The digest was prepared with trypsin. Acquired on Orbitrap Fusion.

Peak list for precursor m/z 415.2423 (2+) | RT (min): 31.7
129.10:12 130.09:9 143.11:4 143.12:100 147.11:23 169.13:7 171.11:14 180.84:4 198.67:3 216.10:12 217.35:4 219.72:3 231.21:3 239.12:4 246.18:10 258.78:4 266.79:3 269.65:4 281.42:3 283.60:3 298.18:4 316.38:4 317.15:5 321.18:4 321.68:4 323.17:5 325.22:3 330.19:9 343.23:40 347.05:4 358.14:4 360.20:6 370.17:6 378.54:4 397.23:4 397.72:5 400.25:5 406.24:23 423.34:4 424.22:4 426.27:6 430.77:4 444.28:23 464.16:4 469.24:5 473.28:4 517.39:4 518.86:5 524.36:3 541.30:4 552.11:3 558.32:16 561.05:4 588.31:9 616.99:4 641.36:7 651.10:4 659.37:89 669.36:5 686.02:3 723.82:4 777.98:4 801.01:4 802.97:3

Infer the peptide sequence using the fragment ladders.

Precursor record: m/z 415.2423 | charge 2+ | neutral mass 828.470 Da.

The y series is read from the C-terminus and starts from water plus a proton (19.018):
y1 147.11: +128.09 = K
y2 246.18: +99.07 = V
y3 343.23: +97.05 = P
y4 444.28: +101.05 = T
y5 558.32: +114.04 = N
y6 659.37: +101.05 = T
Taking the last y ion from MH+ leaves 170.11 = a gap, perhaps A + V, or G + L/I

That gives <gap 170.11>TNTPVK; these steps do not settle the rest.

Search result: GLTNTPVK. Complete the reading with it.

170.11 = GL (calculated 170.106)
Total: 828.471 Da calculated, 828.470 Da from the precursor.

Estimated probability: 0.99
Assigned peaks: 147.11 is y1, 246.18 is y2, 343.23 is y3, 444.28 is y4, 558.32 is y5, 659.37 is y6, 330.19 is y6^2, 171.11 is b2, 129.10 is y1-H2O, 130.09 is y1-NH3, 325.22 is y3-H2O, 426.27 is y4-H2O, 541.30 is y5-NH3, 641.36 is y6-H2O, 321.18 is y6-H2O^2, 321.68 is y6-NH3^2, 469.24 is b5-H2O, 143.12 is a2, 406.24 is parent-H2O^2, 216.10 is TN internal, 298.18 is TPV internal, 317.15 is TNT internal